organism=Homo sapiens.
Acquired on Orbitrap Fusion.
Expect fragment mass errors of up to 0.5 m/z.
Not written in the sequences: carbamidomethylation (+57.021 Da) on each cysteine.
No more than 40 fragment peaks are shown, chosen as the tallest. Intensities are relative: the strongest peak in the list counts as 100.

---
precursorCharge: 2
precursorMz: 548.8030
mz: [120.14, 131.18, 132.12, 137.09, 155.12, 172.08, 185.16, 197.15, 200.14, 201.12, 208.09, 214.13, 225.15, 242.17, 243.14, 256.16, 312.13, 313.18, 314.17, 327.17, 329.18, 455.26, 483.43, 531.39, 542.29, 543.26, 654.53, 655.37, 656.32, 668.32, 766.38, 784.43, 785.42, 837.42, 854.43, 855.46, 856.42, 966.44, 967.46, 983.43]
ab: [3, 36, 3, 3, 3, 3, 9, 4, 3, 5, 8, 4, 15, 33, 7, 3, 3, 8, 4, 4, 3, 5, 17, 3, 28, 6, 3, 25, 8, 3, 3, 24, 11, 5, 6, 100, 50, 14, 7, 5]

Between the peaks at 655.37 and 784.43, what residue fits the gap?
Difference 129.06, in line with glutamate (E) (residue mass 129.04).

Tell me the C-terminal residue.
R, that is, arginine.

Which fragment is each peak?
185.16 -> y1, 256.16 -> y2, 327.17 -> y3, 455.26 -> y4, 542.29 -> y5, 655.37 -> y6, 784.43 -> y7, 855.46 -> y8, 983.43 -> y9, 242.17 -> b2, 313.18 -> b3, 766.38 -> y7-18, 837.42 -> y8-18, 966.44 -> y9-17, 483.43 -> y9-18^2, 225.15 -> b2-17, 214.13 -> a2, 543.26 -> y5 isotope, 656.32 -> y6 isotope, 785.42 -> y7 isotope, 856.42 -> y8 isotope, 967.46 -> y9-17 isotope

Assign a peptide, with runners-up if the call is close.
1) LQAEISQAAR(+10.01) (99%)

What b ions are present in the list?
b2 and b3.

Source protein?
U4/U6 small nuclear ribonucleoprotein Prp3 (PRPF3, O43395), residues 351 to 360.

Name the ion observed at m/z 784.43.
m/z 784.43 is identified as y7, representing the last 7 residues (EISQAAR), charge 1+.

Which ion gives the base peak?
m/z 855.46 is due to y8, that is, the last 8 residues (AEISQAAR), charge 1+.